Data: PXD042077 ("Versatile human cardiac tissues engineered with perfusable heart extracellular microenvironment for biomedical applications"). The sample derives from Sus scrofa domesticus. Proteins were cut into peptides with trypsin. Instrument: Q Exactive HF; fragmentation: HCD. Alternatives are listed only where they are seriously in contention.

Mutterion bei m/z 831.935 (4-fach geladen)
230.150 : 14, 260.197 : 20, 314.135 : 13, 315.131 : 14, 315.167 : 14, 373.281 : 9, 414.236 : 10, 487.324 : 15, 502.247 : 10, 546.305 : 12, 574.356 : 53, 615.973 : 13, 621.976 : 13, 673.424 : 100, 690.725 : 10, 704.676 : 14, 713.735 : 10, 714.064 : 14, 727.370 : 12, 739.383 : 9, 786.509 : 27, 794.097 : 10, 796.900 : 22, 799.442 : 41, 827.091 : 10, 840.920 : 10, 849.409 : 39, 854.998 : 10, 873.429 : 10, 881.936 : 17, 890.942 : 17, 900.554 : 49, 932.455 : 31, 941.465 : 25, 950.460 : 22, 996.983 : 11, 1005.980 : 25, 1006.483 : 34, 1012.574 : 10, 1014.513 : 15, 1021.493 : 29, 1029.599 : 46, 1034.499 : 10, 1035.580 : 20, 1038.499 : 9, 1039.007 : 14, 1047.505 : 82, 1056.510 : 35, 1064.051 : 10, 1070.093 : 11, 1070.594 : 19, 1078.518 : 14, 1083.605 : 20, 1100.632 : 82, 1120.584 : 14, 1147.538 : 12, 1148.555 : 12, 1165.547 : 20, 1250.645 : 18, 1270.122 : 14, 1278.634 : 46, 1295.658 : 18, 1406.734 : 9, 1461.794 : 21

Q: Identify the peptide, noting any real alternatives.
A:
1) FRLETSDTAGSLKADSTTETIAENIVSNILK [confident, 99%]

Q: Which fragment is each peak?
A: y6 (673.424); y10 (1100.632); b20-H2O++ (1047.505); y5 (574.356); y8 (900.554); b12 (1278.634); y9 (1029.599); b7 (849.409); b20++ (1056.510); b19++ isotope (1006.483); b8-H2O (932.455); b9 (1021.493); y7 (786.509); b18++ (941.465); b19++ (1005.980); b15++ (796.900); b8 (950.460); y10-NH3 (1083.605); y2 (260.197); b11 (1165.547); a12 (1250.645); b17++ (890.942); b17-H2O++ (881.936); y4 (487.324); b24++ (1270.122); int AEN (315.131); b20+++ (704.676); b10 (1078.518); int KAD (315.167); b11-H2O (1147.538); b4 (546.305); b19-H2O++ (996.983); y9-NH3 (1012.574); b9-H2O++ (502.247); int NIVS (414.236); y3 (373.281); b14++ (739.383); b13 (1406.734)

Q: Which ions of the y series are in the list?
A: y2, y3, y4, y5, y6, y7, y8, y9 and y10.